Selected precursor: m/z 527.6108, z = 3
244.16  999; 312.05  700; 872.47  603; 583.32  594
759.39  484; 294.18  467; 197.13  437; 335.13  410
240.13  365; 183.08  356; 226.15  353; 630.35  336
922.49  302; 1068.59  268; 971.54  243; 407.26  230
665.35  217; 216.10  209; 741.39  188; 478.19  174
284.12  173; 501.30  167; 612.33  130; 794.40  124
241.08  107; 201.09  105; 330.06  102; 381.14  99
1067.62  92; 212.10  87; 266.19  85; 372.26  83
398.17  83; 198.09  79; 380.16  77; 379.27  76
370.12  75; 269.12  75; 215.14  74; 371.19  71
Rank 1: EATNPPVIQ(deam)EEKPK
Estimated confidence: near certain
Chemical formula: C69H113N17O25
Calculated mass: 1579.8094 Da
Error: +0.8 ppm
Share of listed intensity explained: 70%
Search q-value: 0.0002
Source protein: Protein disulfide-isomerase A3 (PDIA3, P30101)
Location: 483-496
Interpreted peaks: {"b2-18": 183.08, "internal-PV": 197.13, "internal-TN-18": 198.09, "b2": 201.09, "internal-NP": 212.10, "internal-TN": 216.10, "y2-18": 226.15, "y2": 244.16, "b3-18": 284.12, "internal-PPV": 294.18, "y6-18^2": 371.19, "y3": 372.26, "b4-18": 398.17, "internal-PPVI": 407.26, "y4": 501.30, "y10^2": 583.32, "y5-18": 612.33, "y5": 630.35, "internal-PPVIQ(deam)E": 665.35, "y6-18": 741.39, "y6": 759.39, "y7": 872.47, "y8": 971.54, "y9": 1068.59}

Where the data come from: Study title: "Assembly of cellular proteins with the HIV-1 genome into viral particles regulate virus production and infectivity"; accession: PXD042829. Derived from Homo sapiens. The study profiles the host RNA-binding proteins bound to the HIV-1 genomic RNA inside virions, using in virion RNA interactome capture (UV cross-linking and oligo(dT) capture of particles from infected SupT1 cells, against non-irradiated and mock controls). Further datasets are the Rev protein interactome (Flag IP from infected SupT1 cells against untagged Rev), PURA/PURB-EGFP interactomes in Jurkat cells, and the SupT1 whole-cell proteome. Sample conditions: strain: SupT1; material: virion RNA interactome capture eluate (oligo(dT) capture of purified viral particles). The digesting enzyme was trypsin. Instrument used: Q Exactive. Charge deconvolution was applied to those fragments whose charge was readable.